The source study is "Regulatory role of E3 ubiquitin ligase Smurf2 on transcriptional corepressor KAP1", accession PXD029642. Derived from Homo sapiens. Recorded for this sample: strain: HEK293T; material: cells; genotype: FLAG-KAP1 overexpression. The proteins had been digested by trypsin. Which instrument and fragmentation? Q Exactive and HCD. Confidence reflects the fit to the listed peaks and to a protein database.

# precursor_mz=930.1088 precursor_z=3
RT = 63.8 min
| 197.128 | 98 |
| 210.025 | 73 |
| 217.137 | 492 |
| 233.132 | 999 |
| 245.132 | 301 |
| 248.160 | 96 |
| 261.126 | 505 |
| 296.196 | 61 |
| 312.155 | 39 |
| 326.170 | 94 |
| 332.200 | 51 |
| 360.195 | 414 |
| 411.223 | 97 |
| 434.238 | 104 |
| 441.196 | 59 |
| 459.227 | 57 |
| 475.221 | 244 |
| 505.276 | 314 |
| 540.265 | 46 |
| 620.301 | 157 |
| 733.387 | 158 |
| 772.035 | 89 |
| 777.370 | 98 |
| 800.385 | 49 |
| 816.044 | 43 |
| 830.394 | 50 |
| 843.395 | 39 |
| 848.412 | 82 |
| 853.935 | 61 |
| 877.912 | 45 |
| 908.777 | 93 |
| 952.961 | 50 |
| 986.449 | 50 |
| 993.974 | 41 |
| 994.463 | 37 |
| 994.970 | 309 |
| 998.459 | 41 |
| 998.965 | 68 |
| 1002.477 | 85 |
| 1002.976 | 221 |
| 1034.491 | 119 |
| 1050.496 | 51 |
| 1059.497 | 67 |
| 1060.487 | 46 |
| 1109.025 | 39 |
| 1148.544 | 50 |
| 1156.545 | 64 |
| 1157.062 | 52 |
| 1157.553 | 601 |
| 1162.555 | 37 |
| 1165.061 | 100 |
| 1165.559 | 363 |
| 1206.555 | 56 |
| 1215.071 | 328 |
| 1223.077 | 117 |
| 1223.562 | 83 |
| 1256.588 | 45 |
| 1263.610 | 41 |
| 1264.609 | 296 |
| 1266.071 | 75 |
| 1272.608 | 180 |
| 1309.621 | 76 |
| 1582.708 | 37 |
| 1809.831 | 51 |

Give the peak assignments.
y2 +TK 248.16, y3 +W 434.24, y4 +A 505.28, y5 +N[+0.9840] 620.30, y6 +L 733.39, y7 +D 848.41, y9 +QW 1162.56, y10 +F 1309.62, y16^2+ 994.97, y17^2+ +E 1059.50, y18^2+ +V 1109.03, y19^2+ +P 1157.55, y20^2+ +D 1215.07, y21^2+ +V 1264.61, y21^3+ 843.40, b2 +M[+15.9949]I 261.13, b3 +V 360.20, b4 +D 475.22, b7 +PVE 800.39, b9 +PH 1034.49, b15^2+ 877.91, y7-H2O 830.39, y16-NH3^2+ 986.45, y17-H2O^2+ 1050.50, y19-H2O^2+ 1148.54, y20-NH3^2+ 1206.56, b2-CH4SO 197.13, b3-CH4SO 296.20, b4-CH4SO 411.22, a2 233.13, a3 332.20, precursor-CH4SO^3+ 908.78, int VDP 312.16, int PVE 326.17, int DPVE 441.20

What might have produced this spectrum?
* M[+15.9949]IVDPVEPHGEMKFQWDLN[+0.9840]AWTK, very high, 99%